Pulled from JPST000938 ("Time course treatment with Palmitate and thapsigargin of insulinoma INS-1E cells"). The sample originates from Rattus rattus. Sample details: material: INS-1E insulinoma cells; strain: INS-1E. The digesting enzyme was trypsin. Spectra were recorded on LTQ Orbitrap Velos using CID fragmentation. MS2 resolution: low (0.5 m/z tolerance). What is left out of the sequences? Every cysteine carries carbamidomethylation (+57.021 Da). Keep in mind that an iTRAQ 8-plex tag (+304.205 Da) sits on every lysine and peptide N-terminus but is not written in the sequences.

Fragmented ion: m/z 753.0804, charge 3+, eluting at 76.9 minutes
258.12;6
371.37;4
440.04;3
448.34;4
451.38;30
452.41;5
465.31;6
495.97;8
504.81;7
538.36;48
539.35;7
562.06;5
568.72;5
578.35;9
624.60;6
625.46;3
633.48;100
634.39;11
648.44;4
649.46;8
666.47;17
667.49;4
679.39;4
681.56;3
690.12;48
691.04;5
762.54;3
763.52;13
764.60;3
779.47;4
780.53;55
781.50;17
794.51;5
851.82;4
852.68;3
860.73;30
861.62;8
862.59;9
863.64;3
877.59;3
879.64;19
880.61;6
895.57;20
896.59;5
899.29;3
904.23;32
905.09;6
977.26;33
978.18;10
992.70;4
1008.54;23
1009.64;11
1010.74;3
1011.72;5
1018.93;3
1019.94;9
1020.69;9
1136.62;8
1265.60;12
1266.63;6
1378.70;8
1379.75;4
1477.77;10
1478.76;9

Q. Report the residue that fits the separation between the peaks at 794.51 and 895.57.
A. The difference is 101.06, which corresponds to threonine (T), residue mass 101.05.

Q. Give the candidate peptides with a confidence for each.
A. CITDTLQELVNQSK - very strong

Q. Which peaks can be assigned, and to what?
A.
451.38 → y1+
452.41 → y1+ 13C
465.31 → b1+
538.36 → y2+
539.35 → y2+ 13C
578.35 → b2+
633.48 → b8++
648.44 → y3-H2O+
649.46 → y3-NH3+
666.47 → y3+
667.49 → y3+ 13C
679.39 → b3+
690.12 → b9++
762.54 → y4-H2O+
763.52 → y4-NH3+
764.60 → y4-NH3+ 13C
780.53 → y4+
781.50 → y4+ 13C
794.51 → b4+
860.73 → b12++
862.59 → y5-NH3+
863.64 → y5-NH3+ 13C
879.64 → y5+
880.61 → y5+ 13C
895.57 → b5+
896.59 → b5+ 13C
904.23 → b13++
992.70 → y6+
1008.54 → b6+
1009.64 → b6+ 13C
1136.62 → b7+
1265.60 → b8+
1266.63 → b8+ 13C
1378.70 → b9+
1379.75 → b9+ 13C
1477.77 → b10+
1478.76 → b10+ 13C

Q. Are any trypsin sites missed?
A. No, none.

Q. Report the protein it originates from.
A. Nuclear pore complex protein Nup155 (Nup155, P37199, Rattus norvegicus), residues 973 to 986.

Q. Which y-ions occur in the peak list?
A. y1, y2, y3, y4, y5 and y6.